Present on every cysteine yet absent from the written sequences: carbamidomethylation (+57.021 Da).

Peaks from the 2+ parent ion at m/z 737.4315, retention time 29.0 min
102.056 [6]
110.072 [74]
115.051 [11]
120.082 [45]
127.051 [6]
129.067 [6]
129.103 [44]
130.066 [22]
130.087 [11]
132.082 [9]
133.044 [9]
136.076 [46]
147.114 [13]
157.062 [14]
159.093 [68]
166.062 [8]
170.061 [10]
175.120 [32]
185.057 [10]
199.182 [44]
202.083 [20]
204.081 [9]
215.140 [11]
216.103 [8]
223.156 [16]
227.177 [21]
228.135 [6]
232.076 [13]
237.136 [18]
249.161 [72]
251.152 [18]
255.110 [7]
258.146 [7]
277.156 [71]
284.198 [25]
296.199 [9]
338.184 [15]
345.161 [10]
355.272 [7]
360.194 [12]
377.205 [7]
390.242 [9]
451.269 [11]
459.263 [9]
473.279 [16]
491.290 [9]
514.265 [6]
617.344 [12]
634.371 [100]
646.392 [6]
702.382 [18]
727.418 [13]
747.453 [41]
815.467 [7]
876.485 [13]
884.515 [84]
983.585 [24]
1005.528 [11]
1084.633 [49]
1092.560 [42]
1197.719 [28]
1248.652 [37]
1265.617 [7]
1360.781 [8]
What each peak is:
  634.371 y5
  884.515 y7
  110.072 immonium H
  249.161 a2
  277.156 b2
  1084.633 b9
  136.076 immonium Y
  120.082 immonium F
  747.453 y6
  175.120 y1
  1197.719 y10
  983.585 y8
  251.152 HI internal
  237.136 VH internal
  223.156 HI-CO internal
  473.279 b4-H2O
  338.184 TVH internal
  727.418 b6
  617.344 y5-NH3
  451.269 ITVH internal
  215.140 IT internal
  390.242 b3
  491.290 b4
  1360.781 y11
Top hit: IYITVHIPFSKR
Assignment confidence: firm, 99%
Competing matches: n/a
Modified residues: none | Molecular formula: C71H112N18O16 | Theoretical neutral mass: 1472.8504 Da | Bonds covered: 9 of 11 | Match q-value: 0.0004 | Source protein: Large ribosomal subunit protein eL22 (PF3D7_0821700, Q8IB51) | Residues: 90-101 | Protein's organism: Plasmodium falciparum | Neutral mass: 1472.848 Da | Order taken from the database: P8-F9, S10-K11

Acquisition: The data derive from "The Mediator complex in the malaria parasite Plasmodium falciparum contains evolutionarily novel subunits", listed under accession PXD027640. Sample from Plasmodium falciparum 3D7. The study asks whether Plasmodium falciparum has a Mediator complex. It identifies interaction partners of the conserved Mediator subunit PfMed31 by co-immunoprecipitation of HA-tagged PfMed31 from parasites, followed by mass spectrometry. Only one pull-down run is deposited. Co-immunoprecipitation of HA-tagged PfMed31 from P. falciparum 3D7 parasites; bound proteins analysed by LC-MS/MS on a Q Exactive. Conditions of this sample: strain: 3D7; genotype: PfMed31 HA-tagged; treatment: bait: PfMed31-HA. Protein digestion was performed with trypsin. Instrument = Q Exactive.